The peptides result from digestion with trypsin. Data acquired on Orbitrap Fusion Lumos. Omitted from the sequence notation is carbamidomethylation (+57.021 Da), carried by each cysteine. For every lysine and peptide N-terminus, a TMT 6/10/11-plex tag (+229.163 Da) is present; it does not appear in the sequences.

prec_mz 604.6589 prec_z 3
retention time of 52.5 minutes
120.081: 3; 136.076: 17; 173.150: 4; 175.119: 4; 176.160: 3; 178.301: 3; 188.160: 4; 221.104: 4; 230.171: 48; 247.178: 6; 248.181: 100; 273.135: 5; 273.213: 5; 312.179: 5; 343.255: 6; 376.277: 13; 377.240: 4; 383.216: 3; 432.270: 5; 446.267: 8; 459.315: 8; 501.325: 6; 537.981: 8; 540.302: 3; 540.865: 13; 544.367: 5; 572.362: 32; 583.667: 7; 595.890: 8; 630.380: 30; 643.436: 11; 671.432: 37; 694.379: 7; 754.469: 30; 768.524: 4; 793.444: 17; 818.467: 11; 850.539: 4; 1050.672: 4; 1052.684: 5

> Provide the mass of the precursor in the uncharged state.
Mass (neutral) 1810.955 Da, computed as (m/z − 1.00728) × 3.

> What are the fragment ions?
y1 = 376.277; y4 = 694.379; b1 = 343.255; b3 = 501.325; b4 = 572.362; b5 = 671.432; b6 = 818.467; y2-CH4SO = 459.315; y4-CH4SO = 630.380; y5-CH4SO = 793.444; b6-CH4SO = 754.469; a4 = 544.367; a5 = 643.436; imm(Y) = 136.076; tag ion = 230.171

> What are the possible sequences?
LTGAVM[+15.9949]HYGNM[+15.9949]K
Conf.: very high, 99%

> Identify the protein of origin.
Myosin-2 (Myh2, G3UW82), residues 355 to 366 (shared; other genes: 5).